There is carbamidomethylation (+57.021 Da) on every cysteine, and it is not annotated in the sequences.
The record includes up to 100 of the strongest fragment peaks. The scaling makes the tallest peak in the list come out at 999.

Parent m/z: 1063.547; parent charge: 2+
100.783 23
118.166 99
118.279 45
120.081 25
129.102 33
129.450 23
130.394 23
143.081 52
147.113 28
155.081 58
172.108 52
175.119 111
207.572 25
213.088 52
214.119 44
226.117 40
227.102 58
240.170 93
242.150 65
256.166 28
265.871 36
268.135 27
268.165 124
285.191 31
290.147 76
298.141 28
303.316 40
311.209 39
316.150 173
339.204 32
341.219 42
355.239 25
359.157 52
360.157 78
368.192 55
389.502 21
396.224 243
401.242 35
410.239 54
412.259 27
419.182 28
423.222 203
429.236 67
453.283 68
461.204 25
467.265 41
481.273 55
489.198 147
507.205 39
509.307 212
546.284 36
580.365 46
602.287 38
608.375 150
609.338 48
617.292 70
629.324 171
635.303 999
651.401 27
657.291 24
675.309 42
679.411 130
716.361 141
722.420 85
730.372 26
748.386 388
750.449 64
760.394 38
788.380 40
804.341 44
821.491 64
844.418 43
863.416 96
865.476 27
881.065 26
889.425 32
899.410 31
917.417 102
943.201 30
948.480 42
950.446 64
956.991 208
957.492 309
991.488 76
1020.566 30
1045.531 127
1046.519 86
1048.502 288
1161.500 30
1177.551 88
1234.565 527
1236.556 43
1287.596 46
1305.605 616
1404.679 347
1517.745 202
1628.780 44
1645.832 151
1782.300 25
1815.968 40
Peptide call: AAAPGIQLVAGEGFQSPLEDR
ID confidence: confident, 99%
Mods: none
Elemental formula: C93H148N26O31
Cleavages seen: 17 of 20
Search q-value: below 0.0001
Precursor neutral mass: 2125.079 Da
Order not fixed by the main ion series: P4-G5, P17-L18
Peak annotations: 175.119 y1 | 290.147 y2 | 419.182 y3 | 629.324 y5 | 716.361 y6 | 844.418 y7 | 991.488 y8 | 1048.502 y9 | 1177.551 y10 | 1234.565 y11 | 1305.605 y12 | 1404.679 y13 | 1517.745 y14 | 1645.832 y15 | 956.991 y18++ | 143.081 b2 | 214.119 b3 | 368.192 b5 | 481.273 b6 | 609.338 b7 | 722.420 b8 | 821.491 b9 | 1287.596 y12-H2O | 1628.780 y15-NH3 | 948.480 y18-NH3++ | 453.283 a6 | 226.117 int APG | 268.165 int PGI | 339.204 int APGI | 341.219 int QLV | 396.224 int PGIQ | 509.307 int PGIQL | 608.375 int PGIQLV | 120.081 imm. F | 957.492 y18++ isotope

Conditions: Proteins were proteolysed with trypsin. Fragmented by HCD.